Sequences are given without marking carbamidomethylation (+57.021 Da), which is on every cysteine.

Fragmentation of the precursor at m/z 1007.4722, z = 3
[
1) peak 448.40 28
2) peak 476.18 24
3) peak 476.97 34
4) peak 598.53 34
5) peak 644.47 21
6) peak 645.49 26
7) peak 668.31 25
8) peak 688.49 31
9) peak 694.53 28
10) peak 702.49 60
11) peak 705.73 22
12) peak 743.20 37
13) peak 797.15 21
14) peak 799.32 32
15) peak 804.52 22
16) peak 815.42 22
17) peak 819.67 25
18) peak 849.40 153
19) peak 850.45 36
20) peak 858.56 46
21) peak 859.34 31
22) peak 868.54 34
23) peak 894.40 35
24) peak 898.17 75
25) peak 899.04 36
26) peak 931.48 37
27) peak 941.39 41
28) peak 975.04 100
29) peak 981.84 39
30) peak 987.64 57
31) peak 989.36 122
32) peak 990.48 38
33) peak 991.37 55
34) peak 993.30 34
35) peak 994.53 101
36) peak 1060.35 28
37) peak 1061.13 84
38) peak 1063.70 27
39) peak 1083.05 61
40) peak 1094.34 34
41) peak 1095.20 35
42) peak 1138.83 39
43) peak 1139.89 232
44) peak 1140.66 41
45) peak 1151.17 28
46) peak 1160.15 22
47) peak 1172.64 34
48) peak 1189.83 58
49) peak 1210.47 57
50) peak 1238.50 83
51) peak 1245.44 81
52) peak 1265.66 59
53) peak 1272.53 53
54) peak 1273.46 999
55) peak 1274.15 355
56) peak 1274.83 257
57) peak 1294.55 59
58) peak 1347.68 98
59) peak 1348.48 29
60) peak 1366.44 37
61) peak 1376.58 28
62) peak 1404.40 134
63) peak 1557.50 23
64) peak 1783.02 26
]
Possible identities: {"[+43.0058]-GLDFPAVNWVLQFDCPEDANTYIHR": 0.25}
Peaks accounted for: 688.49 [y(11)++], 1139.89 [y(18)++], 1273.46 [y(21)++], 849.40 [y(21)+++], 1404.40 [y(23)++], 476.18 [b(4)+], 644.47 [b(6)+], 743.20 [b(7)+], 1238.50 [b(11)-NH3+], 989.36 [y(8)+ or y(16)++]

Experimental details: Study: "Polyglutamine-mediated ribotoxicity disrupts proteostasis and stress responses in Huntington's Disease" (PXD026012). The study's record names Homo sapiens and Mus musculus. Conditions of this sample: method: CID, ion trap MS/MS peak list (MaxQuant). Enzyme: trypsin. Fragment tolerance: 0.5 m/z.